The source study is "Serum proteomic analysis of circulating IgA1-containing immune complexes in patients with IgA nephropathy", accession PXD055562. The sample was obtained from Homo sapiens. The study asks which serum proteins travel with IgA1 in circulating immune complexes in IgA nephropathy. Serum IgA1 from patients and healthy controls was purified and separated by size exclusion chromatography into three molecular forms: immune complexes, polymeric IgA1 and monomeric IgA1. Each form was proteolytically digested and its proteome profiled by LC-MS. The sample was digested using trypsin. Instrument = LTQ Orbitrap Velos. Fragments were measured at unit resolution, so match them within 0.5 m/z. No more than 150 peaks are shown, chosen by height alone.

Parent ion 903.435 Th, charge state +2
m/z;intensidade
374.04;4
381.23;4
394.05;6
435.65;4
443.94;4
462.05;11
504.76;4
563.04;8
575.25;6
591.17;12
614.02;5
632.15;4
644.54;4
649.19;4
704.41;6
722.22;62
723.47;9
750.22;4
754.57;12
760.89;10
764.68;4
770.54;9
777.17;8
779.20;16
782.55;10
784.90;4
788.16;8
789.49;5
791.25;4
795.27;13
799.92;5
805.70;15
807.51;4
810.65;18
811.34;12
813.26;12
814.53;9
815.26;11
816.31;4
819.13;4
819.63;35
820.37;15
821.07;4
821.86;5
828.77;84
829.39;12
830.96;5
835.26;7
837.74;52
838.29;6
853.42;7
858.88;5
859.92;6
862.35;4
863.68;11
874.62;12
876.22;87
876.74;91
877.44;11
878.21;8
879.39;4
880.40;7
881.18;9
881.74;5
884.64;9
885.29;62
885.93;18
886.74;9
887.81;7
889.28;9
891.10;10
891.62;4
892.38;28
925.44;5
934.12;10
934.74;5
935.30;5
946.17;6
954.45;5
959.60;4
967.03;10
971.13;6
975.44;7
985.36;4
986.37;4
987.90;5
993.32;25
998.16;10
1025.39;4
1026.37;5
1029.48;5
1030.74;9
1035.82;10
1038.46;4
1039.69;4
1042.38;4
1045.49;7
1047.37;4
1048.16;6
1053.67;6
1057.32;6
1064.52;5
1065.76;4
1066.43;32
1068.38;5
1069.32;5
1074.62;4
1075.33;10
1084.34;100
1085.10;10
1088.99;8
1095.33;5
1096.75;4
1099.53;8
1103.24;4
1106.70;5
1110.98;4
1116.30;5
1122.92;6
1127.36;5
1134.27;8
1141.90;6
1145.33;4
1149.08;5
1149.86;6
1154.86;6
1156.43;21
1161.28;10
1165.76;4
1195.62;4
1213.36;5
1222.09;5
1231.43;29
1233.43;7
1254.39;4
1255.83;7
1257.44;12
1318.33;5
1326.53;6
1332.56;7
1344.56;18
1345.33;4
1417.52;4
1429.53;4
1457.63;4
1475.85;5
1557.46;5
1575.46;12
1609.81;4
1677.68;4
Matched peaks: 462.05 -> b5; 575.25 -> y5; 632.15 -> b7-H2O; 722.22 -> y6; 795.27 -> b8-H2O; 813.26 -> b8; 835.26 -> y7; 892.38 -> y8; 975.44 -> y9-H2O; 993.32 -> y9; 1066.43 -> b11-H2O; 1084.34 -> b11; 1156.43 -> y10; 1213.36 -> b12-H2O; 1231.43 -> b12; 1257.44 -> y11; 1326.53 -> y12-H2O; 1332.56 -> b13; 1344.56 -> y12; 1429.53 -> b14-H2O; 1457.63 -> y13-H2O; 1557.46 -> b15-H2O; 1575.46 -> b15
Plausible peptides: {"STAAMSTYTGIFTDQVL": "near certain, 99%"}
PTMs: none
Molecular formula: C79H124N18O28S
Calculated monoisotopic mass: 1804.8553 Da
Matched intensity: 26%
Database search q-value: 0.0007
Protein's organism: Homo sapiens
Measured neutral mass: 1804.855 Da
Stretches of unproven order: S1-M5, D14-Q15, V16-L17